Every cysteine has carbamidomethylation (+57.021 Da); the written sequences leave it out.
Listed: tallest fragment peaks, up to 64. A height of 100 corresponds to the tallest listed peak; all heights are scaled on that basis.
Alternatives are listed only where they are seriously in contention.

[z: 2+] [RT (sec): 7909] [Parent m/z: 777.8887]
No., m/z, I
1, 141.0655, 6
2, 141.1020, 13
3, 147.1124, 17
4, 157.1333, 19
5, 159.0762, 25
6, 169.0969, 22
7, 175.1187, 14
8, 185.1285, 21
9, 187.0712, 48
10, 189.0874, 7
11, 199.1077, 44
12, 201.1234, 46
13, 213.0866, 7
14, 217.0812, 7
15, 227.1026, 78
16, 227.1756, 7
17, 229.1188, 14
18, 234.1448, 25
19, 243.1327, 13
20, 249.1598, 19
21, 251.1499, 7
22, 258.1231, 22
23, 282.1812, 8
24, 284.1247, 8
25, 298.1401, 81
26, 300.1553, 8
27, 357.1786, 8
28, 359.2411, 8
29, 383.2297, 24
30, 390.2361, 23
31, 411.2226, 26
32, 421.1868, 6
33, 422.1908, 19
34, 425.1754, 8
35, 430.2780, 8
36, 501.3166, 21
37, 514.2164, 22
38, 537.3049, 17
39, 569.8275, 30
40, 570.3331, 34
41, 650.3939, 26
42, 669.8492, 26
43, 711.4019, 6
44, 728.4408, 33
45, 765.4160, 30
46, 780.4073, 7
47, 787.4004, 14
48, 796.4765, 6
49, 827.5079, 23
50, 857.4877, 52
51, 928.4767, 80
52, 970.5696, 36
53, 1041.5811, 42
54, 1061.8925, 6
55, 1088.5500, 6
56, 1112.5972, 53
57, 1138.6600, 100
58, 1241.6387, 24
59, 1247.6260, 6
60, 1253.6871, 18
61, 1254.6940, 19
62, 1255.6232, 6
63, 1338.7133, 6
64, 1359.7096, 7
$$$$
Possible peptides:
#1 TDPEAIYDLFGVSK 99%
Molecular formula: C71H107N15O24
Explained intensity: 35%
Bonds covered: 11 of 13
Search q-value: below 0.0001
Protein: GntR family transcriptional regulator (B9G79_11780, A0A1Z3NDF8)
Protein positions: 236-249
Protein's organism: Bdellovibrio bacteriovorus
Neutral mass: 1553.763 Da
Stretches of unproven order: T1-D2, G11-V12
Peak labels: y1+ 147.11, y2+ 234.14, y4+ 390.24, y5+ 537.30, y6+ 650.39, y7+ 765.42, y8+ 928.48, y9+ 1041.58, y10+ 1112.60, y11+ 1241.64, y12+ 1338.71, y12++ 669.85, b2+ 217.08, b5+ 514.22, a2+ 189.09, internal PEA 298.14, internal PEAI 411.22
Another precursor seems to contribute: GELDPALENLAAALR [z=2] - y1+ 175.12, b2+ 187.07, b3+ 300.16, y3+ 359.24, y4+ 430.28, y5+ 501.32, y7+ 728.44, y8+ 857.49, y9+ 970.57, y11+ 1138.66, y12+ 1253.69

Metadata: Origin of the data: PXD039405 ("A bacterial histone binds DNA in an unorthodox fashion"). Conditions of this sample: organism: Bdellovibrio bacteriovorus; material: cells; extract: whole cell extract; method: Q Exactive, HCD, 120 min gradient. Cleavage enzyme: trypsin. Tandem mass spectra were obtained by HCD.